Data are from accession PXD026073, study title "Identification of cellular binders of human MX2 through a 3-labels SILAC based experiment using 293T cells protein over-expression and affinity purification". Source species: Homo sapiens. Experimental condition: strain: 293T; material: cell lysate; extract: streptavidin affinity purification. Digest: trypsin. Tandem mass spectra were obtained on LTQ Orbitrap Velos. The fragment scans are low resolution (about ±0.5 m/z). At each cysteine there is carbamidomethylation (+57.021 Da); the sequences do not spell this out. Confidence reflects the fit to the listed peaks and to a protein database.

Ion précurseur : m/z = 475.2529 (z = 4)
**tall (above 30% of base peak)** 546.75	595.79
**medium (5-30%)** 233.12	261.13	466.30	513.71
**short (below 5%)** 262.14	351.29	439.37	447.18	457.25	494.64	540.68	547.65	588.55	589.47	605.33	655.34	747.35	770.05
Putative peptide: IFVGGIK[Label:13C(6)15N(2)]EDTEEHHLR[Label:13C(6)15N(4)] (tentative); else LFVGGIK[Label:13C(6)15N(2)]EDTEEHHLR[Label:13C(6)15N(4)] (tentative)
Leucine and isoleucine cannot be told apart here.
Precursor neutral mass: 1896.982 Da
Peak annotations, taking the likeliest candidate: a2 233.12; b2 261.13; y7++ 466.30; y13+++ 513.71; y14+++ 546.75; y9++ 588.55; y15+++ 595.79